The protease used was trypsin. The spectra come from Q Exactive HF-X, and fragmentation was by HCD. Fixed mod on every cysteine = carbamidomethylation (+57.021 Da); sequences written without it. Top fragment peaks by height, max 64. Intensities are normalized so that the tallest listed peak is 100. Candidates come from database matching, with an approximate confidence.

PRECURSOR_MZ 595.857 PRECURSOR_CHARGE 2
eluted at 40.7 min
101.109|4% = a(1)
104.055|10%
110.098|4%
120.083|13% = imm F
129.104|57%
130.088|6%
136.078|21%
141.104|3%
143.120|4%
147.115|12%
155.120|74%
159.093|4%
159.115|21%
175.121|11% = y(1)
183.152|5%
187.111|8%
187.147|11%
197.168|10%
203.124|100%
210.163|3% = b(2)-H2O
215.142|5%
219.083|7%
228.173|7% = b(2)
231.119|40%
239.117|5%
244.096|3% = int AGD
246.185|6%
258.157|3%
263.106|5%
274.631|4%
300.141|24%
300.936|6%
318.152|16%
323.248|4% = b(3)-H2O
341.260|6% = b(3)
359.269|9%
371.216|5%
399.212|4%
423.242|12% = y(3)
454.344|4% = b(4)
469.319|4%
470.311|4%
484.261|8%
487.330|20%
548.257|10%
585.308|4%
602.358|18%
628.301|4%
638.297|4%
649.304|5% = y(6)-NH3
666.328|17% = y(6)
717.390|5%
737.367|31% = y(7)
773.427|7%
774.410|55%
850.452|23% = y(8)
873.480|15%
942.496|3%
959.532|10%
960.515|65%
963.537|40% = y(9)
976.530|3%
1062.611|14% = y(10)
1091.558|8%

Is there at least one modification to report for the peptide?
Nope.

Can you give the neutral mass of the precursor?
By the relation M = (m/z − 1.00728) × 2, M is 1189.699 Da.

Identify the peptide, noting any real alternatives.
KVLLAAGDTFR
Reliability: confident, 99%
Further peaks fit a co-eluting peptide: VMSVGDNQLVK [z=2] - y(1) 147.115, b(2) 231.119, y(2) 246.185, b(3) 318.152, y(3) 359.269, y(4) 487.330, y(7) 773.427, y(9) 959.532